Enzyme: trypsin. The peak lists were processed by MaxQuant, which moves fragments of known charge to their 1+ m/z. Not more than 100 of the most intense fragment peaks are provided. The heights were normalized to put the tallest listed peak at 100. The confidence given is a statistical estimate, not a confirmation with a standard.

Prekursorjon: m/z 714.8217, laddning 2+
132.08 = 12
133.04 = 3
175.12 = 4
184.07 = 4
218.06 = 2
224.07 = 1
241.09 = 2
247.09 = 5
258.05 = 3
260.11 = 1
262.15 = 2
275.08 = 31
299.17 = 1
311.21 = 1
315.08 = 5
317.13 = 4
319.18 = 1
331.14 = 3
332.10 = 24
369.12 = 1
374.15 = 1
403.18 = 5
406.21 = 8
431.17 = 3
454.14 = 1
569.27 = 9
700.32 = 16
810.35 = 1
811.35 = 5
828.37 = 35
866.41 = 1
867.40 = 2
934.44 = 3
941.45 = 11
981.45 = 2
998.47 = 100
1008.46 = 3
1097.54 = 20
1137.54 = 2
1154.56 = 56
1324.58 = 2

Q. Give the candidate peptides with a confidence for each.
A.
1. NC(+57.02)GVGIQMYSGSR (99%)

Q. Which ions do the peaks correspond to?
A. y1 +R (175.12); y2 +S (262.15); y3 +G (319.18); y4 +S (406.21); y5 +Y (569.27); y6 +M (700.32); y7 +Q (828.37); y8 +I (941.45); y9 +G (998.47); y10 +V (1097.54); y11 +G (1154.56); b2 +NC(+57.02) (275.08); b3 +G (332.10); b4 +V (431.17); y7-H2O (810.35); y7-NH3 (811.35); y9-NH3 (981.45); y11-NH3 (1137.54); b2-NH3 (258.05); b3-NH3 (315.08); a2 (247.09); a4 (403.18); internal-C(+57.02)G (218.06); internal-QM (260.11); internal-GIQ (299.17); internal-C(+57.02)GV (317.13); internal-C(+57.02)GVG (374.15); C(cam) immonium (133.04)

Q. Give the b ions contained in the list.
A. b2, b3 and b4.

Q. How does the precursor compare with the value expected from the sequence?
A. Taking 714.8216 as the calculated m/z, the error equals +0.2 ppm.

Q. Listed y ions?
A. y1, y2, y3, y4, y5, y6, y7, y8, y9, y10 and y11.